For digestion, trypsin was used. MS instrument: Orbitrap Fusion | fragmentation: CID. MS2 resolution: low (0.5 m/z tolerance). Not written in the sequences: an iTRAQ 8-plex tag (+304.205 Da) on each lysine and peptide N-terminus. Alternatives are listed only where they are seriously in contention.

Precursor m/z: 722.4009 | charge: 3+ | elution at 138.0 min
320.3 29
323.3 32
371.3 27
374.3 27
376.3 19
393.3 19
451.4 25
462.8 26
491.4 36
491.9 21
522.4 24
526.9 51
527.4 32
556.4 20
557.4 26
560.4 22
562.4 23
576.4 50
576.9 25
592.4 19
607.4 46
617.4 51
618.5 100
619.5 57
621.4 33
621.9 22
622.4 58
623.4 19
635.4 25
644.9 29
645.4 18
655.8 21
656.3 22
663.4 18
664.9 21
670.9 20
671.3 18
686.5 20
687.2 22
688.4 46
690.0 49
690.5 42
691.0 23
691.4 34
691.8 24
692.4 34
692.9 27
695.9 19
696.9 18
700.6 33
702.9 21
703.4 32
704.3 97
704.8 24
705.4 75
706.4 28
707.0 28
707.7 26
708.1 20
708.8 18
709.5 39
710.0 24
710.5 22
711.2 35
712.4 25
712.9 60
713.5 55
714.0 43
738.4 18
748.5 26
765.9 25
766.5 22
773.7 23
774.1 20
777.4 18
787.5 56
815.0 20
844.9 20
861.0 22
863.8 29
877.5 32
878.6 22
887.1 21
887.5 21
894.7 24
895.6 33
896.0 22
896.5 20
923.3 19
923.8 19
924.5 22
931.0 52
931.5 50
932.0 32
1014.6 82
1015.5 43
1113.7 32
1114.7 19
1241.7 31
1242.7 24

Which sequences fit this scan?
AAVAAVHGAVHELLEFAR (prob. 0.99)

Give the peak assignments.
393.3,y3+ +FAR
522.4,y4+ +E
635.4,y5+ +L
748.5,y6+ +L
877.5,y7+ +E
1014.6,y8+ +H
1113.7,y9+ +V
557.4,y9++
1241.7,y11+ +GA
621.4,y11++
690.0,y12++ +H
895.6,y17++
376.3,b1+ +A
617.4,b4+ +AVA
688.4,b5+ +A
787.5,b6+ +V
924.5,b7+ +H
462.8,b7++
491.4,b8++ +G
526.9,b9++ +A
576.4,b10++ +V
644.9,b11++ +H
709.5,b12++ +E
765.9,b13++ or y14-H2O++
878.6,y7+ M+1
1015.5,y8+ M+1
1114.7,y9+ M+1
1242.7,y11+ M+1

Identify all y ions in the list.
y3, y4, y5, y6, y7, y8, y9, y11, y12 and y17.

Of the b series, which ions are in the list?
b1, b4, b5, b6, b7, b8, b9, b10, b11 and b12.